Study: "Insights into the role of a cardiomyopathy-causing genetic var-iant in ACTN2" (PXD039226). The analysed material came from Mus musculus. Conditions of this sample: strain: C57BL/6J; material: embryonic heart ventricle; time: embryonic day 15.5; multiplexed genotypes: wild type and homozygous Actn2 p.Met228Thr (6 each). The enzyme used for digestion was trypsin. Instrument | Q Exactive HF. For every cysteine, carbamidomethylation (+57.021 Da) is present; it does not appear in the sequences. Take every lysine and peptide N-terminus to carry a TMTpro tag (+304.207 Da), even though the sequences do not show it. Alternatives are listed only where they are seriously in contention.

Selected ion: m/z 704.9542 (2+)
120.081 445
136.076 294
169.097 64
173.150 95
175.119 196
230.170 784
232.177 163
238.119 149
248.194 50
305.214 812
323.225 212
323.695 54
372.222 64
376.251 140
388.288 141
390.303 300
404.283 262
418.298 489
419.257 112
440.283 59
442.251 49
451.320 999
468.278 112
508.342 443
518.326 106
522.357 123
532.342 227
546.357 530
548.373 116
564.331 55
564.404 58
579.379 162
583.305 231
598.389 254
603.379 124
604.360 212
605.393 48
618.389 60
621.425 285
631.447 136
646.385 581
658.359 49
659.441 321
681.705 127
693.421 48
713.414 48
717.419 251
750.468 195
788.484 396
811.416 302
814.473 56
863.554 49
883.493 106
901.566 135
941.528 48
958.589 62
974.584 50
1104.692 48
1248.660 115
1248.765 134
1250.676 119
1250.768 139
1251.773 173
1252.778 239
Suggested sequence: LQIELGK
How sure: leaning, 75%
Runners-up: LQIEIGK (doubtful, 25%)
Neutral mass: 1407.894 Da
Peaks accounted for (first sequence): 451.320 is y1 +K, 508.342 is y2 +G, 621.425 is y3 +L, 750.468 is y4 +E, 863.554 is y5 +I, 418.298 is b1 +L, 546.357 is b2 +Q, 659.441 is b3 +I, 788.484 is b4 +E, 901.566 is b5 +L, 958.589 is b6 +G, 974.584 is y6-NH3, 390.303 is a1, 631.447 is a3, 305.214 is whole tag